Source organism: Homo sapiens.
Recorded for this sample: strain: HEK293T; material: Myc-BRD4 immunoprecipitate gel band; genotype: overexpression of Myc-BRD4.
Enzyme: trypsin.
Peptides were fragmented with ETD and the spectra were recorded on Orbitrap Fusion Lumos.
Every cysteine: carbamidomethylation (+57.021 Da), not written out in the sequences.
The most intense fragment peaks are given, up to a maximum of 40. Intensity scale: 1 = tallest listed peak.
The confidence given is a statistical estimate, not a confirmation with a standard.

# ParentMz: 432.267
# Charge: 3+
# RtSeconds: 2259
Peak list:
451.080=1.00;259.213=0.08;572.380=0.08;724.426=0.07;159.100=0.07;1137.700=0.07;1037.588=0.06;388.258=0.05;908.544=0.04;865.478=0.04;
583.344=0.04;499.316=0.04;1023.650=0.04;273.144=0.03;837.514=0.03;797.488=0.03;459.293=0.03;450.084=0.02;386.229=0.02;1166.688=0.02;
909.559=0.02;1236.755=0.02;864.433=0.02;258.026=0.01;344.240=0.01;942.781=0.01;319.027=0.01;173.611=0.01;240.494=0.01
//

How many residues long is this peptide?
Residue count: 11.

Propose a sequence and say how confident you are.
LKEALQPLINR, secure, 99%

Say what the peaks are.
- z1, 159.10
- z2, 273.14
- z3, 386.23
- z4, 499.32
- z6, 724.43
- z7, 837.51
- z8, 908.54
- z9, 1037.59
- z10++, 583.34
- c2, 259.21
- c3, 388.26
- c4, 459.29
- c5, 572.38
- c7, 797.49
- c9, 1023.65
- c10, 1137.70
- z8+H, 909.56
- z10+H, 1166.69